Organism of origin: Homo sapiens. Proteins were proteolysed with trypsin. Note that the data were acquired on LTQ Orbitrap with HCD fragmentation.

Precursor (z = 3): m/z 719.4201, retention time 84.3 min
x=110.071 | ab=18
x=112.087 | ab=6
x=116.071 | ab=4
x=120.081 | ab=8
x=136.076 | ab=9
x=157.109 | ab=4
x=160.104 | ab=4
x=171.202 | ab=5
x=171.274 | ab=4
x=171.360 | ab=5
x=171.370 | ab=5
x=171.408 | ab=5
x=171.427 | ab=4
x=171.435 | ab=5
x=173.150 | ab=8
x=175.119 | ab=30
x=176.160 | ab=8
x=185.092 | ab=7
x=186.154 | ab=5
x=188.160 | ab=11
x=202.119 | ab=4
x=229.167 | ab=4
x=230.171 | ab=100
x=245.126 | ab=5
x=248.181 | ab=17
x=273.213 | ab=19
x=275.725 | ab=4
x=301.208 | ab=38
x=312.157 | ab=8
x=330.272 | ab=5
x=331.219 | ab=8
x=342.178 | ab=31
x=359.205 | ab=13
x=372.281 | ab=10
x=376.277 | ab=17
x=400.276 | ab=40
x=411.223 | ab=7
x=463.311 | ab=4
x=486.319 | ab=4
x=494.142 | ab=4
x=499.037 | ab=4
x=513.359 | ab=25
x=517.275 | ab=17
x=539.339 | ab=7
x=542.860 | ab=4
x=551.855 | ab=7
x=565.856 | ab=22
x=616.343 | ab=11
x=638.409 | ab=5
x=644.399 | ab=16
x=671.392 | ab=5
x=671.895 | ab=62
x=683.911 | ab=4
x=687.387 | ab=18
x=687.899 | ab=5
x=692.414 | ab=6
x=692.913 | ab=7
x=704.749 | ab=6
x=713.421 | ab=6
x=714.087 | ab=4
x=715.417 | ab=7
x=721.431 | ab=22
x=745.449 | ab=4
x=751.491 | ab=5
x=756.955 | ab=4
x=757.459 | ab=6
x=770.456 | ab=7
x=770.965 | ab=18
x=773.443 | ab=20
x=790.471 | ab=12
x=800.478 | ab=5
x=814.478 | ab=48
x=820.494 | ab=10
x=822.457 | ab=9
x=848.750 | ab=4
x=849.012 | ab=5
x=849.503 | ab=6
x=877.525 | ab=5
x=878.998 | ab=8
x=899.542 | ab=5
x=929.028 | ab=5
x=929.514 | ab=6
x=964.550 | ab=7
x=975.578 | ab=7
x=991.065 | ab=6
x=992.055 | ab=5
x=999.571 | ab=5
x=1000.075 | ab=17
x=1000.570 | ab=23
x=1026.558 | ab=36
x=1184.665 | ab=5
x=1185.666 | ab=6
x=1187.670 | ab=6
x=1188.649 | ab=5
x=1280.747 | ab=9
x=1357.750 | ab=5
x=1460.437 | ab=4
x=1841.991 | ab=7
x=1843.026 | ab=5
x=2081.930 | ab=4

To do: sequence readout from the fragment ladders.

Precursor at m/z 719.4201 and 3+, hence neutral mass 2155.238 Da.

We read the y series from the C-terminus, starting from water plus a proton (19.018):
y1 175.119: +156.101 = R
y3 359.205: +184.086 = a gap, perhaps P + S
y5 517.275: +158.070 = a gap, perhaps A + S, or G + T
y6 616.343: +99.068 = V
y7 715.417: +99.074 = V
y8 814.478: +99.061 = V
y9 929.514: +115.036 = D
y10 1026.558: +97.044 = P
Remaining mass between the last y ion and MH+: 1129.69 = a gap of unknown composition

In the b series, reading runs from the N-terminus and begins at a proton (1.007):
b1 301.208: +300.201 = A with the terminal +229.16
b2 400.276: +99.068 = V
b3 513.359: +113.083 = L/I
b4 644.399: +131.040 = M
b5 773.443: +129.044 = E

Across the two ladders, b 773.443 to the complement of y 1026.558: 357.25 = K(+229.16)

These steps get as far as [+229.1629]-AVLMEK[+229.1629]PDVVV[158.070 Da][184.086 Da]R, leaving the gaps open. I and L are not distinguished.

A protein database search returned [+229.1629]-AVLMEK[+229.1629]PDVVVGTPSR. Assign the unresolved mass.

Gap 158.070 -> GT (158.069)
Gap 184.086 -> PS (184.085)
Its calculated mass is 2155.244 Da, and the precursor gives 2155.238.

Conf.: 0.99
Annotated peaks:
mz,ion
112.087,imm(R-NH3)
157.109,y1-H2O
175.119,y1
185.092,PS internal
230.171,intact tag
245.126,y2-NH3
273.213,a1
301.208,b1
312.157,PDV internal
342.178,y3-NH3
359.205,y3
372.281,a2
400.276,b2
411.223,PDVV internal
513.359,b3
517.275,y5
565.856,b6++
616.343,y6
644.399,b4
671.895,b8++
692.414,y11++
692.913,y11++ M+1
713.421,p-H2O+++
715.417,y7
721.431,b9++
745.449,a5
770.965,b10++
773.443,b5
814.478,y8
820.494,b11++
822.457,y13++
849.012,b12++
878.998,y14++
899.542,b13++
929.514,y9
1026.558,y10
Another precursor seems to contribute: [+229.1629]-TLQDIVYK[+229.1629] (2+), giving y1 376.277, y2 539.339, y3 638.409, b4 687.387, y4 751.491, b5 800.478